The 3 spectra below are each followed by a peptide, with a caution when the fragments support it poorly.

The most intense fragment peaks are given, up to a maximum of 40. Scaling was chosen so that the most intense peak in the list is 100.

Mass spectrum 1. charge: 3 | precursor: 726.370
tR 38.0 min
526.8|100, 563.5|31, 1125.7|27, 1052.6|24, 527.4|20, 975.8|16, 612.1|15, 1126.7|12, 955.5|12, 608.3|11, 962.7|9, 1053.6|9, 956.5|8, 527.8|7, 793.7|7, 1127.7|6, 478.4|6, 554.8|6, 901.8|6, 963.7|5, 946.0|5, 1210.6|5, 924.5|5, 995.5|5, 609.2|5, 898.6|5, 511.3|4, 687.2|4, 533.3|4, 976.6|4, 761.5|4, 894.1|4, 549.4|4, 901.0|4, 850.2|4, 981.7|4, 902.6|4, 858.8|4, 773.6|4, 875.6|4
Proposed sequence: KVPPGLPSSVYPPSSGDSYSR
Confidence: fairly high, 90%
Protein: Transcription factor E2-alpha (Tcf3, P15806)
Residues: 176-196
Peak annotations: {"y10 2+": 526.8, "b11 2+": 563.5, "b11": 1125.7, "y10": 1052.6, "y19 2+": 975.8, "b12 2+": 612.1, "b11 13C": 1126.7, "y9": 955.5, "y11 2+": 608.3, "b10": 962.7, "y10 13C": 1053.6, "y9 13C": 956.5, "y15 2+": 793.7, "y9 2+": 478.4, "b10 13C": 963.7, "y16 2+": 850.2}

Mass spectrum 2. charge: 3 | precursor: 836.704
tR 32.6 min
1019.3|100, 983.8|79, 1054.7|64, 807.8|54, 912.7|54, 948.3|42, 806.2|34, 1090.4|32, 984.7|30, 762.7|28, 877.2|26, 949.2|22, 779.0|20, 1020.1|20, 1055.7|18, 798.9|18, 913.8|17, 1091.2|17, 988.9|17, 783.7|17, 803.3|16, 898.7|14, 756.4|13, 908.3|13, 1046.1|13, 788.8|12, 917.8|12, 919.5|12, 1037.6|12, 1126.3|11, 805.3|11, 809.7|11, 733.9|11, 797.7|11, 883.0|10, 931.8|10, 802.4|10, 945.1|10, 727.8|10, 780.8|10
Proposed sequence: GGGSAAAAAAAAASGGSSDNSIEHSDYR
Confidence: fairly high, 90%
Protein: Pre-B-cell leukemia transcription factor 3 (Pbx3, O35317)
Residues: 126-153
Peak annotations: {"y21 2+": 1019.3, "y20 2+": 983.8, "y22 2+": 1054.7, "y18 2+": 912.7, "y19 2+": 948.3, "y15 2+ or y6": 806.2, "y23 2+": 1090.4, "y17 2+": 877.2, "b11": 756.4, "y7": 919.5}

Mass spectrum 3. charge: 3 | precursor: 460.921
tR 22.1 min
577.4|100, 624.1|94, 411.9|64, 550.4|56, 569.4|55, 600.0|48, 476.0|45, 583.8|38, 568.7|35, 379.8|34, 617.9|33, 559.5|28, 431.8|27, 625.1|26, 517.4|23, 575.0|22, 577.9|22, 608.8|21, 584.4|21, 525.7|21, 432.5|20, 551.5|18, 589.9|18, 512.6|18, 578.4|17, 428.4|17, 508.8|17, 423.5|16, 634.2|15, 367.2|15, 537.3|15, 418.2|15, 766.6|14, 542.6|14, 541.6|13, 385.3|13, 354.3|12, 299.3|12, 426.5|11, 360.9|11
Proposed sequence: EDSVKPGAHLTVK
Confidence: medium, 80%
Peak annotations: {"y8 2+": 411.9, "y9 2+": 476.0, "b11 2+ or y11 2+": 568.7, "y11 3+": 379.8, "b12 2+": 617.9, "b5 or b11-H2O 2+": 559.5, "y10 2+": 525.7, "y5 2+": 299.3}

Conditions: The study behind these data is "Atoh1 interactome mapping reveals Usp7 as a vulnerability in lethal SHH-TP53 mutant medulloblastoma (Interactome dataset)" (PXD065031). Source organism: Mus musculus. The study maps the interactome of the proneural transcription factor Atoh1 in Sonic Hedgehog medulloblastoma to find regulators of its stability. Flag-HA tagged Atoh1 complexes were tandem affinity purified from mouse SHH medulloblastoma tumors arising from Atoh1-expressing Ptch1+/- granule neuron progenitors, and the co-purified proteins were identified by mass spectrometry. This identified the deubiquitinase Usp7. Recorded for this sample: material: SHH medulloblastoma tumor; health: SHH medulloblastoma; extract: Flag/HA tandem affinity purification, on-bead trypsin digest. The peptides result from digestion with trypsin. Instrument: LTQ Orbitrap Velos, CID. Fragment m/z values are accurate only to about 0.5.